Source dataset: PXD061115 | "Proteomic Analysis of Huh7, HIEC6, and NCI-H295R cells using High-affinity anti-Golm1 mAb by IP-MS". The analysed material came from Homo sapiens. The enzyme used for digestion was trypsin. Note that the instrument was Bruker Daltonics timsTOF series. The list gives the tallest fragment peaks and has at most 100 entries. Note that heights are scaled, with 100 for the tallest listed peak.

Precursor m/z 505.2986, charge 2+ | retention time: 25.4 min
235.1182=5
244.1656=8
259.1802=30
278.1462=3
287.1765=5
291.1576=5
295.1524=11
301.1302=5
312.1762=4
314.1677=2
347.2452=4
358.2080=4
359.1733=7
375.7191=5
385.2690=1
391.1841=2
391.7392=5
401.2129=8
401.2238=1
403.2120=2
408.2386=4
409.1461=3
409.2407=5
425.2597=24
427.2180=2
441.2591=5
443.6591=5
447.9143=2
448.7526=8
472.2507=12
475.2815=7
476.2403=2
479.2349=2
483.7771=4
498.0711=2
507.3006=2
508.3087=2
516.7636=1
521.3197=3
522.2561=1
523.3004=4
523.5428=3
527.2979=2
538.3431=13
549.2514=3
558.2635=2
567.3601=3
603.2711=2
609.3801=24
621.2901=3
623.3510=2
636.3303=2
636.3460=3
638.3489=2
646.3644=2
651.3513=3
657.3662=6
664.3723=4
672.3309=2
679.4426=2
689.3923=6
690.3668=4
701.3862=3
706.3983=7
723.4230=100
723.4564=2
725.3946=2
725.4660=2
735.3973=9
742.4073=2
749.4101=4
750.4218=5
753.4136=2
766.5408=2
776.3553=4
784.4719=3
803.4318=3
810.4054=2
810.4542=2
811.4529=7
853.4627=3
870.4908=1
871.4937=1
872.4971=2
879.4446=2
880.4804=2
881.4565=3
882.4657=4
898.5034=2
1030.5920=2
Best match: (+26)-LFNAIIHR
Reliability: probable, 85%
Calculated mass: 1008.5869 Da | Precursor error: -4.2 ppm | Bond coverage: 6 of 7 | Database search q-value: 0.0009 | Protein match: Plectin (PLEC, Q15149) | Position in protein: 329-336 | Organism: Homo sapiens | Neutral mass: 1008.583 Da | Order taken from the database: H7-R8
Explained peaks: 312.18 -> y2 | 425.26 -> y3 | 538.34 -> y4 | 609.38 -> y5 | 723.42 -> y6 | 870.49 -> y7 | 287.18 -> b2 | 401.21 -> b3 | 472.25 -> b4 | 295.15 -> y2-NH3 | 521.32 -> y4-NH3 | 706.40 -> y6-NH3 | 853.46 -> y7-NH3 | 409.24 -> b7-H2O²⁺ | 259.18 -> a2 | 871.49 -> y7 13C